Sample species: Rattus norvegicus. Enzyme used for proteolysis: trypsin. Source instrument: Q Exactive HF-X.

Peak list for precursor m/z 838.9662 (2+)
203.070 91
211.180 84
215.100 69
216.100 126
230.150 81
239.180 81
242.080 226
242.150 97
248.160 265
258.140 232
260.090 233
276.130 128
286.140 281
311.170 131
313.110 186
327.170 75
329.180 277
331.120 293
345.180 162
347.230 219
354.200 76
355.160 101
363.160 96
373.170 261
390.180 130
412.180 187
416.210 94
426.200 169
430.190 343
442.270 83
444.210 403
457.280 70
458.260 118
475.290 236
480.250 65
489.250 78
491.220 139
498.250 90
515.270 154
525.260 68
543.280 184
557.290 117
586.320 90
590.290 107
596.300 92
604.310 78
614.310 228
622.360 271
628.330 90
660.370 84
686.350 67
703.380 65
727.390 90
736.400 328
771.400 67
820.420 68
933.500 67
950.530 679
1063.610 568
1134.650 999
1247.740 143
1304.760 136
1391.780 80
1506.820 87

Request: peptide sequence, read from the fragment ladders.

Since the precursor at m/z 838.9662 has charge 2+, its neutral mass is 1675.918 Da.

Start at 19.018 (water plus a proton) and follow the y series from the C-terminus:
y2 248.160: +229.142 = maybe K + T; order not shown
y3 347.230: +99.070 = V
y4 475.290: +128.060 = Q
y5 622.360: +147.070 = F
y6 736.400: +114.040 = N
y8 950.530: +214.130 = maybe L/I + T; order not shown
y9 1063.610: +113.080 = L/I
y10 1134.650: +71.040 = A
y11 1247.740: +113.090 = L/I
y12 1304.760: +57.020 = G
y13 1391.780: +87.020 = S
y14 1506.820: +115.040 = D
Last y ion to MH+: 170.11 = maybe A + V, or G + L/I; order not shown

The b ladder begins at 1.007 (a proton) and is read from the N-terminus:
b 286.140: +285.133 = maybe E + R, or V + W; order not shown
b 373.170: +87.030 = S
b 430.190: +57.020 = G
b 543.280: +113.090 = L/I
b 614.310: +71.030 = A
b 727.390: +113.080 = L/I

Result: (170.11 Da)DSGLAL(214.130 Da)NFQV(229.142 Da), incomplete where a mass is shown. Leu and Ile weigh the same, so both are written L.

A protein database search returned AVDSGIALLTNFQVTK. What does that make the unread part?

AV weighs 170.106, for the gap of 170.11.
LT weighs 214.132, for the gap of 214.130.
TK weighs 229.143, for the gap of 229.142.
Peptide mass: 1675.914 Da (calculated).

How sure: firm, 99%
Annotated peaks: TN internal at 216.100 | y2-H2O at 230.150 | GIA internal at 242.150 | y2 at 248.160 | a3 at 258.140 | DSG internal at 260.090 | b3 at 286.140 | LTN-H2O internal at 311.170 | LTN internal at 329.180 | a4 at 345.180 | y3 at 347.230 | b4-H2O at 355.160 | b4 at 373.170 | NFQ internal at 390.180 | b5-H2O at 412.180 | b5 at 430.190 | y4-H2O at 457.280 | y4-NH3 at 458.260 | y4 at 475.290 | b6-H2O at 525.260 | b6 at 543.280 | a7 at 586.320 | b7-H2O at 596.300 | b7 at 614.310 | y5 at 622.360 | b8 at 727.390 | y6 at 736.400 | y7-NH3 at 820.420 | y8-NH3 at 933.500 | y8 at 950.530 | y9 at 1063.610 | y10 at 1134.650 | y11 at 1247.740 | y12 at 1304.760 | y13 at 1391.780 | y14 at 1506.820